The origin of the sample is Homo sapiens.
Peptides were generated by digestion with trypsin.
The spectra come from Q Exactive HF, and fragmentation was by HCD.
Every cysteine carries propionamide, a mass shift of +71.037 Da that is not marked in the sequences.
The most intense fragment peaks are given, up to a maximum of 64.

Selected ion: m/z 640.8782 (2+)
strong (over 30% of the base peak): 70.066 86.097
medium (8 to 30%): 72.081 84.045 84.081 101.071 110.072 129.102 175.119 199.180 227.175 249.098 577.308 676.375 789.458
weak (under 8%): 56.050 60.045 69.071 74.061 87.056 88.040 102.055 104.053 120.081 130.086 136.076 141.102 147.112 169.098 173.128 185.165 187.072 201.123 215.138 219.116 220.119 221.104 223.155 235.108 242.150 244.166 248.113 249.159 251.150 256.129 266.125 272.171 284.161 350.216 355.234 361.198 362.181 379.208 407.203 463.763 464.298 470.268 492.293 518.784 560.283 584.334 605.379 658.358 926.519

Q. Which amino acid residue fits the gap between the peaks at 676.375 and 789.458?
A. The two peaks differ by 113.083; this matches leucine or isoleucine (L/I), residue mass 113.084.

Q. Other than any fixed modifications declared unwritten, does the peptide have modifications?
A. None to report.

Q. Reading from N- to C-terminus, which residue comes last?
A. R = arginine.

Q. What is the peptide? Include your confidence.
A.
- IIQHLVPASFR	99%

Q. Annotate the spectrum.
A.
- 175.119: y1+
- 577.308: y5+
- 676.375: y6+
- 789.458: y7+
- 926.519: y8+
- 463.763: y8++
- 584.334: y10++
- 227.175: b2+
- 355.234: b3+
- 492.293: b4+
- 605.379: b5+
- 560.283: y5-NH3+
- 518.784: y9-H2O++
- 199.180: a2+
- 464.298: a4+
- 141.102: internal PA-CO
- 169.098: internal PA
- 223.155: internal HL-CO
- 235.108: internal SF
- 242.150: internal IQ
- 251.150: internal HL
- 256.129: internal PAS
- 266.125: internal QH
- 350.216: internal HLV
- 379.208: internal IQH
- 60.045: imm S
- 70.066: imm P
- 72.081: imm V
- 84.045: imm Q-NH3
- 86.097: imm L/I
- 101.071: imm Q
- 110.072: imm H
- 120.081: imm F